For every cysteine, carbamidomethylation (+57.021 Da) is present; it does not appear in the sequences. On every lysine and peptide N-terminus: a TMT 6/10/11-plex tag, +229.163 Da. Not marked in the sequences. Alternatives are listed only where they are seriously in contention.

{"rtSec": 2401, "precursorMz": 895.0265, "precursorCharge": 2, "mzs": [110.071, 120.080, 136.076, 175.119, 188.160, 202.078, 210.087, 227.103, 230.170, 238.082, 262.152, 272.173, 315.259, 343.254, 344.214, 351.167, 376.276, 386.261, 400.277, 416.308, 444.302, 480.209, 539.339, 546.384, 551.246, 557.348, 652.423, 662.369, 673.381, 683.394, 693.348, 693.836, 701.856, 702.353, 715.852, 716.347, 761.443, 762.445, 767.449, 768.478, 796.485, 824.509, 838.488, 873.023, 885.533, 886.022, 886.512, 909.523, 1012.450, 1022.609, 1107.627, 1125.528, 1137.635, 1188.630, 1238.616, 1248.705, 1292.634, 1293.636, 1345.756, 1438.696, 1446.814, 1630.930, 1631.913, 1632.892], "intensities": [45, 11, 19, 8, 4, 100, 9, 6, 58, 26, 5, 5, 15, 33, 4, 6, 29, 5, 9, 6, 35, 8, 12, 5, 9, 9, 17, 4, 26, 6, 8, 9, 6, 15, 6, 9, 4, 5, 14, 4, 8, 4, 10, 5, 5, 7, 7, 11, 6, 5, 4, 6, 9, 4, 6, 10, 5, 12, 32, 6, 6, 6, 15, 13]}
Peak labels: 376.28 [y1], 539.34 [y2], 652.42 [y3], 838.49 [y5], 909.52 [y6], 1248.71 [y9], 1345.76 [y10], 673.38 [y10++], 1446.81 [y11], 343.25 [b1], 444.30 [b2], 767.45 [b5], 1022.61 [b8], 1137.64 [b9], 315.26 [a1], 416.31 [a2], 886.02 [prec-H2O++], 886.51 [prec-NH3++], 136.08 [imm(Y)], 230.17 [cleaved tag]
Putative IDs:
1. LTPPELAADIYK [0.99]
Precursor error: -3.0 ppm
Explained intensity: 44%
Bond coverage: 10 of 11
Termini: one end was not made by the enzyme
Residues the ladder does not order: P4-E5

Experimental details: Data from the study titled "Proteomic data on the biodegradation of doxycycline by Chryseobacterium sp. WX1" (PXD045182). The sample derives from Chryseobacterium sp. P567. Sample conditions: strain: WX1; material: cells; time: 24 h; medium: doxycycline degradation medium. Digestion enzyme: trypsin. Instrument: Orbitrap Exploris 480, HCD.